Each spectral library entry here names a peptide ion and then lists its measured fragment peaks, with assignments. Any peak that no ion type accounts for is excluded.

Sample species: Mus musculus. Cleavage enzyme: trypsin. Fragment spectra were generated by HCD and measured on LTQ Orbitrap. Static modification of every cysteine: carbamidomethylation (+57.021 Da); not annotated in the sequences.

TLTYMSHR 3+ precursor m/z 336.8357
[
187.1440 [100] [a2]
237.1231 [87] [int(TY-CO)]
136.0758 [85] [Y immonium]
175.1189 [70] [y1]
530.2498 [64] [y4]
399.2095 [45] [y3]
110.0714 [38] [H immonium]
693.3124 [17] [y5]
225.0981 [16] [int(SH)]
295.1513 [14] [y2-NH3]
158.0923 [12] [y1-NH3]
312.1775 [11] [y2]
215.1385 [9] [b2]
382.1826 [9] [y3-NH3]
512.2394 [7] [y4-H2O]
513.2206 [7] [y4-NH3]
265.1180 [6] [int(TY)]
794.3577 [6] [y6]
197.1034 [5] [int(SH-CO)]
197.1283 [5] [b2-H2O]
112.0870 [5] [R-NH3 immonium]
247.1074 [4] [int(TY-H2O)]
157.1084 [4] [y1-H2O]
156.5927 [4] [y2++]
356.1379 [3] [int(MSH)]
381.1983 [3] [y3-H2O]
207.0874 [3] [int(SH-H2O)]
]
Conf.: high

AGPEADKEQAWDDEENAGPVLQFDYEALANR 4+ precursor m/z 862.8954
[
136.0758 [100] [Y immonium]
1098.5231 [66] [y9]
836.4244 [63] [y7]
951.4522 [60] [y8]
544.3199 [52] [y5]
673.3614 [43] [y6]
120.0809 [40] [F immonium]
1226.5787 [38] [y10]
169.1337 [36] [int(PV-CO)]
159.0918 [35] [W immonium]
473.2824 [32] [y4]
360.1983 [32] [y3]
997.4623 [25] [b10]
175.1189 [22] [y1]
1340.6711 [20] [y11 isotope]
155.0813 [20] [int(GP)]
1339.6602 [17] [y11]
926.4214 [17] [b9]
127.0866 [16] [int(GP-CO)]
197.1282 [16] [int(PV)]
1210.5597 [15] [y10-NH3 isotope]
242.1498 [15] [int(LQ)]
293.1128 [15] [int(YE)]
798.3648 [13] [b8]
227.1024 [13] [int(PE)]
1209.5576 [13] [y10-NH3]
226.0823 [12] [int(EN-H2O)]
289.1613 [12] [y2]
355.1616 [12] [b4]
254.1498 [11] [int(GPV)]
438.2717 [9] [int(PVLQ)]
244.0928 [6] [int(EN)]
263.1025 [6] [int(FD)]
1183.5345 [5] [b11]
226.1181 [5] [b3]
417.1402 [5] [int(WDD)]
360.1049 [5] [int(DDE)]
186.0873 [5] [int(NA)]
948.8867 [5] [b18-NH3++]
272.1353 [5] [y2-NH3]
426.1983 [4] [b5]
243.1083 [4] [int(NAG)]
780.3480 [4] [b8-H2O]
343.1729 [4] [y3-NH3]
259.0920 [4] [int(EE)]
216.0979 [4] [int(EN-CO)]
1396.5692 [4] [b13-NH3]
129.0659 [4] [b2]
373.1494 [4] [int(AWD)]
413.1669 [4] [int(PEAD)]
299.1687 [4] [int(LAN)]
298.1400 [3] [int(PEA)]
]
Conf.: high